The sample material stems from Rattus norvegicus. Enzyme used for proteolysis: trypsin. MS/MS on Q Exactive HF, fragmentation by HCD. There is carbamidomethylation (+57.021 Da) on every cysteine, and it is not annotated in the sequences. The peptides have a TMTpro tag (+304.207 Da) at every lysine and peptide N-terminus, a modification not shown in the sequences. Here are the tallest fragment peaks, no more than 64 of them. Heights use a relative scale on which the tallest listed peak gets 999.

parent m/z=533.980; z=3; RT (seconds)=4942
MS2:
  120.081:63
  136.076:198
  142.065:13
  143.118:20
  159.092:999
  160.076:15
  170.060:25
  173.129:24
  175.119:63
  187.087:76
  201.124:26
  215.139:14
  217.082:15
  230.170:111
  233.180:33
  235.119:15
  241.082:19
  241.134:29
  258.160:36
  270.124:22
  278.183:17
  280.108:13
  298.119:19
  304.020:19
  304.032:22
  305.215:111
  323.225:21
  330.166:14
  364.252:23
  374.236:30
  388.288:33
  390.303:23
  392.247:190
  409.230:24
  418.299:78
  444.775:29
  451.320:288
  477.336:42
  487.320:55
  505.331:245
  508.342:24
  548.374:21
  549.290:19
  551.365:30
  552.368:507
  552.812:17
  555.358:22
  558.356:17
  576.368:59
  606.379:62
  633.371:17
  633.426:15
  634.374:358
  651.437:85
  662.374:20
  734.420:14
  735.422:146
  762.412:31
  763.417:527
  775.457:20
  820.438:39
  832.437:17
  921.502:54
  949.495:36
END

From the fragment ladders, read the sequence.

The precursor ion at m/z 533.980 carries charge 3+, so its neutral mass is 1598.918 Da.

y ions in order from the C-terminus, measured from water plus a proton (19.018):
y1 451.320: +432.302 = K(+304.21)
y2 552.368: +101.048 = T
y3 651.437: +99.069 = V
How far from the last y ion to MH+? 948.49 = a gap that this step does not resolve

With a proton (1.007) as the starting point, the b ladder from the N-terminus reads:
b1 392.247: +391.240 = S with the terminal +304.21
b2 505.331: +113.084 = L/I
b3 634.374: +129.043 = E
b4 763.417: +129.043 = E
b5 949.495: +186.078 = W
Spacing between the final b ion and MH+ minus water: 632.42 = a gap that this step does not resolve

The peptide matched here is SLEEWVTK; its mass is calculated as 1598.917 Da. The ladders do not distinguish L from I.

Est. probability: 99%
Identified fragments: 159.092 is imm W, 173.129 is int VT-CO, 201.124 is int VT, 305.215 is intact tag, 364.252 is a1+, 392.247 is b1+, 451.320 is y1+, 477.336 is a2+, 487.320 is b2-H2O+, 505.331 is b2+, 552.368 is y2+, 606.379 is a3+, 633.426 is y3-H2O+, 634.374 is b3+, 651.437 is y3+, 735.422 is a4+, 763.417 is b4+, 921.502 is a5+, 949.495 is b5+